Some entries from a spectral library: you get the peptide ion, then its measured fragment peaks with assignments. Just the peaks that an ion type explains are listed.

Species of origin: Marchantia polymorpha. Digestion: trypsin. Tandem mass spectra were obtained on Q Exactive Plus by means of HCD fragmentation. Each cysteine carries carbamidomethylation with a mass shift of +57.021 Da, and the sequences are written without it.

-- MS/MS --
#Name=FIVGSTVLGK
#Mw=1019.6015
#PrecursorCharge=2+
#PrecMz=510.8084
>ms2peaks
120.081 [77.1] [F immonium]
129.102 [13.6] [y(1)-H2O]
130.086 [4.3] [y(1)-NH3]
143.117 [12.5] [internal LG-CO]
147.112 [8.6] [y(1)]
171.112 [3.3] [internal LG]
173.128 [9.7] [internal TV-CO]
185.164 [13.8] [internal IV-CO]
186.123 [4.6] [y(2)-H2O]
201.123 [5.7] [internal TV]
204.134 [10.2] [y(2)]
213.159 [4.6] [internal IV]
233.164 [100.0] [a(2)]
261.159 [33.0] [b(2)]
317.217 [17.3] [y(3)]
345.176 [6.4] [internal VGST]
416.289 [5.3] [y(4)]
604.362 [3.9] [y(6)]
661.386 [30.0] [y(7)]
742.446 [2.9] [y(8)-H2O]
760.453 [68.0] [y(8)]
873.533 [2.8] [y(9)]
Estimated probability: 99%